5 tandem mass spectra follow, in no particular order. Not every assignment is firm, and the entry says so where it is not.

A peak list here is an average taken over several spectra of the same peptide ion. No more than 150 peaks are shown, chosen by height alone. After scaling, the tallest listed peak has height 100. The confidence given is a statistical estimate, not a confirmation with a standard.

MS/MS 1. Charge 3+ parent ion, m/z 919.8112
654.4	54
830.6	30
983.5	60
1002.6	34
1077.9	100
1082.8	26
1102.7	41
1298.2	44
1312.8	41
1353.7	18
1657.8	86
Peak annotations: 654.4: b3, 983.5: b6-18, 1082.8: b7-18, 1312.8: b9, 1657.8: y13
Suggested sequence: (itraq8)-SVYLSFVPDEEIGGHDGAEK(itraq8)
ID confidence: 0.60
Could also be: none

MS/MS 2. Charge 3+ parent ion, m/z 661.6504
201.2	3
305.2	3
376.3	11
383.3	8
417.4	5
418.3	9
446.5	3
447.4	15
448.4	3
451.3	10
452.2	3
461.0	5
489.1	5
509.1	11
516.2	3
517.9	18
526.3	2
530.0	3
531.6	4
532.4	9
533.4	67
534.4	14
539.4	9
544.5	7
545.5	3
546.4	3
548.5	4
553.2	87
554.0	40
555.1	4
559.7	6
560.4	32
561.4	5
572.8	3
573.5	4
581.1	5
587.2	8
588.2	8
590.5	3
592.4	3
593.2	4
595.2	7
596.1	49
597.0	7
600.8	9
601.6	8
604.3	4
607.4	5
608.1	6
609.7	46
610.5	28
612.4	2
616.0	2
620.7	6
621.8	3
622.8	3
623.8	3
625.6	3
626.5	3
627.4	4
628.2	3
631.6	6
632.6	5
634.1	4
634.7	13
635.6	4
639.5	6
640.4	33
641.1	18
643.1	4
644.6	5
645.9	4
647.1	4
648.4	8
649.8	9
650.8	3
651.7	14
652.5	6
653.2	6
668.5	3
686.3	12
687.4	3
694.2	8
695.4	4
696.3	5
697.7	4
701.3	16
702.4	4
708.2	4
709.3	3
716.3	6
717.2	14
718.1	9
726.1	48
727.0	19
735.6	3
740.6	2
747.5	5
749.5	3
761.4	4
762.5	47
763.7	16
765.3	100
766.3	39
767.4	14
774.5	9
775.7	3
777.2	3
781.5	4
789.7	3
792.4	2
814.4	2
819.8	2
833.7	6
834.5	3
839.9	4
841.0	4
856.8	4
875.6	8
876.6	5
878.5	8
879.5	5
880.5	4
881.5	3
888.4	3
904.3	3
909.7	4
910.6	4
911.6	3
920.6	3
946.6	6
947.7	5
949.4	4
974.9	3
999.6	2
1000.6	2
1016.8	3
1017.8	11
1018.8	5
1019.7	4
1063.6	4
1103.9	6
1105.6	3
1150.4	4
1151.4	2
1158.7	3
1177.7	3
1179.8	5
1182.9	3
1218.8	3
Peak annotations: 383.3: y6^2+, 418.3: b1, 517.9: b6^2+, 532.4: y9^2+, 533.4: b2, 534.4: b2 13C, 553.2: y4, 600.8: b8-18^2+, 609.7: b8^2+, 696.3: b3, 726.1: y12^2+, 765.3: y6, 766.3: y6 13C, 774.5: y13-18^2+, 878.5: y7, 879.5: y7 13C, 949.4: y8, 1105.6: b7
Suggested sequence: (itraq8)-IDYHSNAIPDM(ox)AC(cam)R
ID confidence: 0.99
Could also be: none
Monoisotopic mass: 1981.9293 Da; Matched intensity: 35%; Bonds covered: 8 of 13; Protein match: Threonine synthase 1, chloroplastic (TS1, Q9S7B5); Protein positions: 483-496

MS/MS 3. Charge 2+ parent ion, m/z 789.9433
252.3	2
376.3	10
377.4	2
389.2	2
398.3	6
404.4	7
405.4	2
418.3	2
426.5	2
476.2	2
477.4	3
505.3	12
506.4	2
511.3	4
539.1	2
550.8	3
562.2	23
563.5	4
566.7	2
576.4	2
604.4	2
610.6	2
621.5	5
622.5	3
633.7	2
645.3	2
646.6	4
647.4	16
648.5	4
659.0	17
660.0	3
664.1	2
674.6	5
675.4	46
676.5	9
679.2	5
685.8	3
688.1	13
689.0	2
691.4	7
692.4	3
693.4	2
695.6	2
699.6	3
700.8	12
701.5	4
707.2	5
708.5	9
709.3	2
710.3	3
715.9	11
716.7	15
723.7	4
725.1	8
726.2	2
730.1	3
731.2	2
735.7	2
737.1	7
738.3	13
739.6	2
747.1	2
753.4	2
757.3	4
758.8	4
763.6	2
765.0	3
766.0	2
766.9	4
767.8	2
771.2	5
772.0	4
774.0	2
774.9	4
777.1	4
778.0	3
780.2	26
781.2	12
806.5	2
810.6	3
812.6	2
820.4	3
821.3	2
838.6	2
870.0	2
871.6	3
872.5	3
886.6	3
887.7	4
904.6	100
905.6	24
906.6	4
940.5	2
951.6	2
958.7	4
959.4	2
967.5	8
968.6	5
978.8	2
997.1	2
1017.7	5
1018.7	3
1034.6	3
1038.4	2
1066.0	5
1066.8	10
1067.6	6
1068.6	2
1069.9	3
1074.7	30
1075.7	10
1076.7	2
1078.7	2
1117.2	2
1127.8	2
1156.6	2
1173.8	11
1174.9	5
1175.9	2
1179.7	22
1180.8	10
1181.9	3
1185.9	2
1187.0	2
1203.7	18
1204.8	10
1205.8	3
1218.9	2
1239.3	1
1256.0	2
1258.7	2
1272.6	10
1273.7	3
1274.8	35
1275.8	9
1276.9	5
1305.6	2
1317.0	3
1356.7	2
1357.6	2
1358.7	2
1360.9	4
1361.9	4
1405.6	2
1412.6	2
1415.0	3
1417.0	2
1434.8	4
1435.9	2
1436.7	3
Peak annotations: 376.3: b1, 377.4: b1 13C, 505.3: b2, 562.2: b3, 604.4: y5-17, 621.5: y5, 622.5: y5 13C, 647.4: a4, 675.4: b4, 676.5: b4 13C, 708.5: y6, 709.3: y6 13C, 871.6: b6, 904.6: y8, 905.6: y8 13C, 958.7: b7, 1017.7: y9, 1018.7: y9 13C, 1074.7: y10, 1075.7: y10 13C, 1203.7: y11, 1204.8: y11 13C, 1305.6: b10
Suggested sequence: (itraq8)-AEGIPVSPYSVR
ID confidence: 0.99
Could also be: none
Monoisotopic mass: 1577.8720 Da; Matched intensity: 38%; Bonds covered: 7 of 11; Protein match: Tripeptidyl-peptidase 2 (TPP2, F4JVN6); Protein positions: 577-588

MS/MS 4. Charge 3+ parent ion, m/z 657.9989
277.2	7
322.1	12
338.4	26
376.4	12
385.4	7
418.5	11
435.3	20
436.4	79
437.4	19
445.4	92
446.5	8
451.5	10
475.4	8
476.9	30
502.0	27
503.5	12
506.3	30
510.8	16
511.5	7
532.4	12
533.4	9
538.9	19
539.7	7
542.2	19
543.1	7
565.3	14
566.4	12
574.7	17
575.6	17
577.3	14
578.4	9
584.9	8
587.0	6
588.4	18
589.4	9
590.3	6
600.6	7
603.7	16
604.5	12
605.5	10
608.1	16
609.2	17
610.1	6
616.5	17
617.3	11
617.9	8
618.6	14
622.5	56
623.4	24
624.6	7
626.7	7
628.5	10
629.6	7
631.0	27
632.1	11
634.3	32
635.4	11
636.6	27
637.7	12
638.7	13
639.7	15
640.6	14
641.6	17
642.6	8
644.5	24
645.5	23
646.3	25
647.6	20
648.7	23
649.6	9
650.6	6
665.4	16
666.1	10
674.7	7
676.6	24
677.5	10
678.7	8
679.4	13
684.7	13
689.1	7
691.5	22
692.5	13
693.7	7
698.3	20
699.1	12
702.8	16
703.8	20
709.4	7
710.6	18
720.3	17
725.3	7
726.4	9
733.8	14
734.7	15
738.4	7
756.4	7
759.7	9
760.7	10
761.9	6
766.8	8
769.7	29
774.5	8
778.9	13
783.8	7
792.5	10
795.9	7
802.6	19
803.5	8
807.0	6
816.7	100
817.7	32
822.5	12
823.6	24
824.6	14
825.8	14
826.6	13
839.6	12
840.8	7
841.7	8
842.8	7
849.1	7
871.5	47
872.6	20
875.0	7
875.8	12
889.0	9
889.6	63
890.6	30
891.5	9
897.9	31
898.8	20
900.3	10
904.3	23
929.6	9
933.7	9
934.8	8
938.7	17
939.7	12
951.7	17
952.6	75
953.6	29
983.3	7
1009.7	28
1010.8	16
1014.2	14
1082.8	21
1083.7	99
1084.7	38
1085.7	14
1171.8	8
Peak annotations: 322.1: y2, 435.3: y3, 445.4: y9^2+, 506.3: y4, 510.8: y10^2+, 577.3: y5, 634.3: y6, 635.4: y6 13C, 641.6: b8^2+, 676.6: b3, 677.5: b3 13C, 691.5: y7, 692.5: y7 13C, 792.5: y8, 823.6: b4, 824.6: b4 13C, 889.6: y9, 890.6: y9 13C, 952.6: b5, 953.6: b5 13C, 1083.7: b6, 1084.7: b6 13C
Suggested sequence: (itraq8)-EQ(deam)IFEMPTGGAAIM(ox)R
ID confidence: 0.99
Could also be: none
Monoisotopic mass: 1970.9748 Da; Matched intensity: 27%; Bonds covered: 11 of 14

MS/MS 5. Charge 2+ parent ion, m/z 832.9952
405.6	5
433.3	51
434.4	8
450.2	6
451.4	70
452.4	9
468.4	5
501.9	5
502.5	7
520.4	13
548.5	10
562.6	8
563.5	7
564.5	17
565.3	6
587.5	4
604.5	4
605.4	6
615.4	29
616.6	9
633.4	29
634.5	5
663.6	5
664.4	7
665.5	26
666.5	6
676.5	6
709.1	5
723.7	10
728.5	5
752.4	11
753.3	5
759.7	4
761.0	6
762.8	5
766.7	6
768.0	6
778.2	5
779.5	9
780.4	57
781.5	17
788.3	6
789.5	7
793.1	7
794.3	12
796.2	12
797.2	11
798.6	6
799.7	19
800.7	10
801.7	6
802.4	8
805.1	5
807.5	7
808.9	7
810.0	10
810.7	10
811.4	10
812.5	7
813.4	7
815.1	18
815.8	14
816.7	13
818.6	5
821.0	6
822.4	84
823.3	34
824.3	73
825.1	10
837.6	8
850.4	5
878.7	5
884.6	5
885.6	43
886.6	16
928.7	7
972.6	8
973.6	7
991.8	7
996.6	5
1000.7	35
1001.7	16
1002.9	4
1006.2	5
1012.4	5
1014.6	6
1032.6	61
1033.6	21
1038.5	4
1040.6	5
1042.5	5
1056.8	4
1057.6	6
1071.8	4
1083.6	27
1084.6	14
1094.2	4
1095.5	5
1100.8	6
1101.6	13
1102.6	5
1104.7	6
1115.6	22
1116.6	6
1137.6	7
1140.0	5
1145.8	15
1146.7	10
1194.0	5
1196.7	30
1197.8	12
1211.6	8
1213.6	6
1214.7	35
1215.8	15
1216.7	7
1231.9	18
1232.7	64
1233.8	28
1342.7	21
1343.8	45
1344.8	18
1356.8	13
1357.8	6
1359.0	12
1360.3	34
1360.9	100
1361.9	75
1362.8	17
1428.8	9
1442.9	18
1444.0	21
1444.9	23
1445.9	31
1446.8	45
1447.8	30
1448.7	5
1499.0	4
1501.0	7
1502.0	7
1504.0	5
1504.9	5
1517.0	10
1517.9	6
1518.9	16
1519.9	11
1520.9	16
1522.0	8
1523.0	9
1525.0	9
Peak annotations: 433.3: b1, 451.4: y1, 452.4: y1 13C, 520.4: b2, 564.5: y2, 565.3: y2 13C, 605.4: a3, 615.4: b3-18, 616.6: b3-18 13C, 633.4: b3, 634.5: b3 13C, 665.5: y3, 666.5: y3 13C, 780.4: b4, 781.5: b4 13C, 824.3: precursor-18^2+, 837.6: b5, 885.6: y5, 886.6: y5 13C, 972.6: a6, 1000.7: b6, 1001.7: b6 13C, 1014.6: y6-18, 1032.6: y6, 1033.6: y6 13C, 1083.6: b7-18, 1101.6: b7, 1102.6: b7 13C, 1145.8: y7, 1146.7: y7 13C, 1196.7: b8-18, 1197.8: b8-18 13C, 1214.7: b8, 1232.7: y8, 1233.8: y8 13C
Suggested sequence: (itraq8)-QSLFGYTLK(itraq8)
ID confidence: 0.99
Could also be: none
Monoisotopic mass: 1663.9759 Da; Matched intensity: 39%; Bonds covered: 8 of 8; Protein match: Aldehyde dehydrogenase family 2 member C4 (ALDH2C4, Q56YU0); Protein positions: 148-156

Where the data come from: Organism: Arabidopsis thaliana. MS/MS fragmentation: CID. Fragment masses are of low resolution, good to about 0.5 m/z.